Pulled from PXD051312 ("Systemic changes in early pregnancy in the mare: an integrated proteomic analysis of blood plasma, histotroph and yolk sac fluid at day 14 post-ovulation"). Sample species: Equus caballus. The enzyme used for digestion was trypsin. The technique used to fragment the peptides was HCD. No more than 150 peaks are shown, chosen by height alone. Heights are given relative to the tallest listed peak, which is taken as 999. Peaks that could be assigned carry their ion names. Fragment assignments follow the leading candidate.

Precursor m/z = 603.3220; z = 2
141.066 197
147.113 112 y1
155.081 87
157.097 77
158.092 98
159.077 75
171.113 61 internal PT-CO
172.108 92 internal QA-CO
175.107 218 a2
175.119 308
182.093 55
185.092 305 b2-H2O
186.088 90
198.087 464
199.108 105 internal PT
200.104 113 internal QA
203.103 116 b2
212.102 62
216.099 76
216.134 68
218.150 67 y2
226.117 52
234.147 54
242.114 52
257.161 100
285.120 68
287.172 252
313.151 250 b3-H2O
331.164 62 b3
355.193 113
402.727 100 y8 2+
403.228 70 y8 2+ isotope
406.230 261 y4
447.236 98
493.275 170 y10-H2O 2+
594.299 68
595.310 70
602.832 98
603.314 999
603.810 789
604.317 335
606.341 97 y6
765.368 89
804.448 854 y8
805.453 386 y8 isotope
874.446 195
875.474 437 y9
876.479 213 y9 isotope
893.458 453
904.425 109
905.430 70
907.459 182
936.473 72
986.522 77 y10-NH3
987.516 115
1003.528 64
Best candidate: TTQAPTSLSTAK
Probability: 99%
Mods: none | Calculated mass: 1204.6299 Da | Precursor error: -0.4 ppm | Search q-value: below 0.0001 | Protein's organism: Equus caballus | Precursor neutral mass: 1204.629 Da | Order not shown by the fragments: P5-T6, S7-L8, S9-T10